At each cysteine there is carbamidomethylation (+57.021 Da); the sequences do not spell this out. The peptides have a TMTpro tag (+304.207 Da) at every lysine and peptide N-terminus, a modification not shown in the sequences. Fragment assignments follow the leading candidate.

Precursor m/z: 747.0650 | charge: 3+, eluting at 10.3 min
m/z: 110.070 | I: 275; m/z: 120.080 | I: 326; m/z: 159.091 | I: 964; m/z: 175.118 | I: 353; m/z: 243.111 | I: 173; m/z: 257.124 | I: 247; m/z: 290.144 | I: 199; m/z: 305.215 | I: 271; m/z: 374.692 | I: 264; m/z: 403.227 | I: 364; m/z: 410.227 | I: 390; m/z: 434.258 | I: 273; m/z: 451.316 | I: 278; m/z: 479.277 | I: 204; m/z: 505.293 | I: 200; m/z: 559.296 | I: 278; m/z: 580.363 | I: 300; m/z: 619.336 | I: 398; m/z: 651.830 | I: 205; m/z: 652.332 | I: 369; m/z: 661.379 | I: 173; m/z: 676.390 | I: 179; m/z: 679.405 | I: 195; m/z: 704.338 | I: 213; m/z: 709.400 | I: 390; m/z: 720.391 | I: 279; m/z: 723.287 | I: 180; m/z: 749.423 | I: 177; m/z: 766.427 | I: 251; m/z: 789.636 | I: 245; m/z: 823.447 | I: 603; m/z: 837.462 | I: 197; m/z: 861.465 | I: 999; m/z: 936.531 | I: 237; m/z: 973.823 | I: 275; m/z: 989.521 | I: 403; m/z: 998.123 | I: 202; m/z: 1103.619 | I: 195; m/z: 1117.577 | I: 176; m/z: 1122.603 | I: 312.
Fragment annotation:
159.091  Imm-W
257.124  QQ internal
305.215  cleaved tag
434.258  b1
505.293  b2
580.363  y2
619.336  b3
676.390  NEK internal
709.400  y3
823.447  y4
861.465  b5
936.531  y5
989.521  b6
1117.577  b7
1122.603  y6
ID: EANELQQWINEKE, high, 99%
Mods: only the fixed ones; Calculated mass: 2238.1778 Da; Precursor mass error: -2.0 ppm; Bonds covered: 10 of 12; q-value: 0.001; Source protein: Spectrin alpha chain, non-erythrocytic 1 (SPTAN1, Q13813); Organism: Homo sapiens; Measured neutral mass: 2238.173 Da; Cleavage: one end was not made by the enzyme; Order taken from the database: E4-L5, K12-E13

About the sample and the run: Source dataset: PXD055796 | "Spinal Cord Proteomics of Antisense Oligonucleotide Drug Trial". Sampled organism(s): Homo sapiens. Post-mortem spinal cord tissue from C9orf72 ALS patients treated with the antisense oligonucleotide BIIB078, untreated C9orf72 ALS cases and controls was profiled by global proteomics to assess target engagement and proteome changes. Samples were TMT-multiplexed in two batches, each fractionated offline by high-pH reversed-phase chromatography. Experimental condition: run type: fraction series; material: spinal cord tissue; extract: high-pH reversed-phase peptide fraction; fraction: 62. Cleavage enzyme: trypsin. The spectra come from Orbitrap Astral, and fragmentation was by HCD.